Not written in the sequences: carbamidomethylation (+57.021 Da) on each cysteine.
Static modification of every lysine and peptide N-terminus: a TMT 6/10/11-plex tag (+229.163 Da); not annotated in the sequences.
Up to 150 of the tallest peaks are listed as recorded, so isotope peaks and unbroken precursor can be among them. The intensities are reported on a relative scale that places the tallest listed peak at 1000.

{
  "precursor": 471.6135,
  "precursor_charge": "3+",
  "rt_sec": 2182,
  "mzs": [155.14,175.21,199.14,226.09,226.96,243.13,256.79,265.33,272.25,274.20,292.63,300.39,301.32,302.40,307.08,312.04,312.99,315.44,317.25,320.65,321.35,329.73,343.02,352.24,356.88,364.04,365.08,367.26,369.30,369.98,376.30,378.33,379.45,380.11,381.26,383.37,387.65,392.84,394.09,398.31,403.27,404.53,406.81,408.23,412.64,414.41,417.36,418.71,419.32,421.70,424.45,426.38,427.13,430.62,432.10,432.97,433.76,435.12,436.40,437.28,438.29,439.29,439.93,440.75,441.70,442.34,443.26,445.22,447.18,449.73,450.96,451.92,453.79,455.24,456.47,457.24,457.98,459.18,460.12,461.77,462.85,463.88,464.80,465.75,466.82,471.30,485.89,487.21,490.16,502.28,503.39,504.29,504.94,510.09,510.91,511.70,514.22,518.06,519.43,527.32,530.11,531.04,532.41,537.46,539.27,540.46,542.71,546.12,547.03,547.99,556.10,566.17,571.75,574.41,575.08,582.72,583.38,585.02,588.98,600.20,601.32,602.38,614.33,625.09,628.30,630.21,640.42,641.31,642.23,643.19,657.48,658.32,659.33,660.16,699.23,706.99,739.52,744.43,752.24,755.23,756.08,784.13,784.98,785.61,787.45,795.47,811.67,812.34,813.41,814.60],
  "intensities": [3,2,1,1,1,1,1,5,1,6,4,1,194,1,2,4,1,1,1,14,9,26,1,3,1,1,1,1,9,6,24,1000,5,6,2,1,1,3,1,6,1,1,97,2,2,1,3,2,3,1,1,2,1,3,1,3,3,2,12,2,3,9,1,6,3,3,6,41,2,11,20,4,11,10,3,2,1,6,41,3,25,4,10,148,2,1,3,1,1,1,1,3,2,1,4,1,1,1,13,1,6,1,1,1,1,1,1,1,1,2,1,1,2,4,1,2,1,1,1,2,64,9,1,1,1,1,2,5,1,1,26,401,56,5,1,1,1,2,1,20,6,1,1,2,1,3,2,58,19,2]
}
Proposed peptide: VNSQPGPQK
How sure: almost certain
Error: -0.2 ppm; Intensity explained: 76%; Backbone bonds with an ion: 2 of 8; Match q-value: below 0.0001; Residues whose order the peaks leave open: V1-G6, P7-Q8
Explained peaks: 301.32 -> y3(2+) or a1; 376.30 -> y1; 378.33 -> y5(2+) or b5(2+); 406.81 -> b6(2+); 465.75 -> prec-H2O(3+); 601.32 -> y3; 602.38 -> y3 13C; 658.32 -> y4 or b4; 812.34 -> b6; 813.41 -> b6 13C

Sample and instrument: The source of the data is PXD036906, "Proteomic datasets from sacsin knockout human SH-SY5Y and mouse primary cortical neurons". Sample origin: Mus musculus. enzyme=trypsin. The peptide ions were fragmented by CID. Fragments were measured at unit resolution, so match them within 0.5 m/z.